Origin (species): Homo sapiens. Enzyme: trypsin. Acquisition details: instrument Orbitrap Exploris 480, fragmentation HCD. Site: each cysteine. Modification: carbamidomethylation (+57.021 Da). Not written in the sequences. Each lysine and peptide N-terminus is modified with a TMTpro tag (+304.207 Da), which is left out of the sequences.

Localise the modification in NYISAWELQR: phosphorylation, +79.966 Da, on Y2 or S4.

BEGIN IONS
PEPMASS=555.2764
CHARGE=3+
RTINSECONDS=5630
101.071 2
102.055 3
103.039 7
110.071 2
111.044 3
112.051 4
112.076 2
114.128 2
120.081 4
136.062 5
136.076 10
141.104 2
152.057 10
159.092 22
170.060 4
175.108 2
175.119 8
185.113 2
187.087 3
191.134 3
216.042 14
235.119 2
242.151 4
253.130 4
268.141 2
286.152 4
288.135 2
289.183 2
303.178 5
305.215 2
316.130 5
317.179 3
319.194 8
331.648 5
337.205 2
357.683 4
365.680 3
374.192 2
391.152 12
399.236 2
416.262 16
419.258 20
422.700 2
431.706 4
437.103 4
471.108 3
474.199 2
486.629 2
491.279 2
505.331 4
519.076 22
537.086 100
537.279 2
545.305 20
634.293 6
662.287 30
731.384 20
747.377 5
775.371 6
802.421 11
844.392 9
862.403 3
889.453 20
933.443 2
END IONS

The site turns out to be Y2: NY(ph)ISAWELQR. b2 at 662.287, b3 at 775.371 and y7 at 889.453: consistent with Y2, not with S4.

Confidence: firm, 99%
Fragment annotation: Q immonium (101.071), E immonium (102.055), Y immonium (136.076), W immonium (159.092), y1 (175.119), Y(ph) immonium (216.042), internal-LQ (242.151), y2-NH3 (286.152), internal-WE-CO (288.135), y2 (303.178), cleaved tag (305.215), internal-WE (316.130), y5-NH3(2+) (357.683), y3-NH3 (399.236), y3 (416.262), b1 (419.258), internal-SAWE (474.199), y4 (545.305), a2 (634.293), b2 (662.287), y5 (731.384), a3 (747.377), b3 (775.371), y6 (802.421), b4-H2O (844.392), b4 (862.403), y7 (889.453), b5 (933.443)